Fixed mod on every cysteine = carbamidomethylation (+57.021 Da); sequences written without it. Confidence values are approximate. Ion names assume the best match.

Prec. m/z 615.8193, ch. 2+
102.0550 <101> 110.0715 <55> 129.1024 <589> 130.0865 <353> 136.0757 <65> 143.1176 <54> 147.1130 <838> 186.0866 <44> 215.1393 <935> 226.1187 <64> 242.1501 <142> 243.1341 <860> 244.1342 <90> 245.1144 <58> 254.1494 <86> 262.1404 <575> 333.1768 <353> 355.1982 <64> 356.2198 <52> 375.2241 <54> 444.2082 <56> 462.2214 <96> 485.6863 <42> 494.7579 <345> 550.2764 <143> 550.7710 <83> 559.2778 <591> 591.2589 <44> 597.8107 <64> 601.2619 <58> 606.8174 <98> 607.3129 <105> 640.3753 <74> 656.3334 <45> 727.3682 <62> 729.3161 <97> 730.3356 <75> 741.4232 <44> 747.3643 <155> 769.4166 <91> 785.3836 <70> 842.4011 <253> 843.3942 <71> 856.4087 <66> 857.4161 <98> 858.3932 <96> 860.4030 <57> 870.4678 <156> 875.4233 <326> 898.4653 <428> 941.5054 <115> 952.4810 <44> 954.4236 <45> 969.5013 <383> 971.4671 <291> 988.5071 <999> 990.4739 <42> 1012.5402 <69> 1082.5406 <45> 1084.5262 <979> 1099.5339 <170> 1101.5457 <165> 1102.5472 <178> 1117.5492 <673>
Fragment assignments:
102.0550	E immonium
129.1024	y(1)-18
130.0865	y(1)-17
147.1130	y(1)
215.1393	a(2)
242.1501	internal LQ
243.1341	b(2)
245.1144	y(2)-17
262.1404	y(2)
333.1768	y(3)
356.2198	b(3)
444.2082	y(4)-18
462.2214	y(4)
494.7579	y(8)^2+
550.2764	y(9)-18^2+
550.7710	y(9)-17^2+
559.2778	y(9)^2+
591.2589	y(5)
606.8174	prec-18^2+
607.3129	prec-17^2+
640.3753	b(5)
730.3356	y(6)-17
741.4232	a(6)
747.3643	y(6)
769.4166	b(6)
857.4161	y(7)-18
858.3932	y(7)-17
870.4678	a(7)
875.4233	y(7)
898.4653	b(7)
941.5054	a(8)
952.4810	b(8)-17
969.5013	b(8)
988.5071	y(8)
1084.5262	b(9)
1099.5339	y(9)-18
1117.5492	y(9)
Match: IELQREEADK, probability 99%
Modifications: none | Chemical formula: C51H87N15O20 | Theoretical neutral mass: 1229.6252 Da | Species: Homo sapiens | Precursor neutral mass: 1229.624 Da | Termini: one end was not made by the enzyme

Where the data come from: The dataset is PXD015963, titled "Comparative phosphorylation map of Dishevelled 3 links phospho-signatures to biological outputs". Taxon: Homo sapiens. Experimental condition: strain: HEK293T; material: cells, anti-FLAG immunoprecipitate (DVL3 gel band); genotype: FLAG-DVL3 overexpression; treatment: NEK2 co-expression; extract: unenriched digest. The digestion used trypsin. Mass spectrometer LTQ Orbitrap Elite, fragmentation HCD.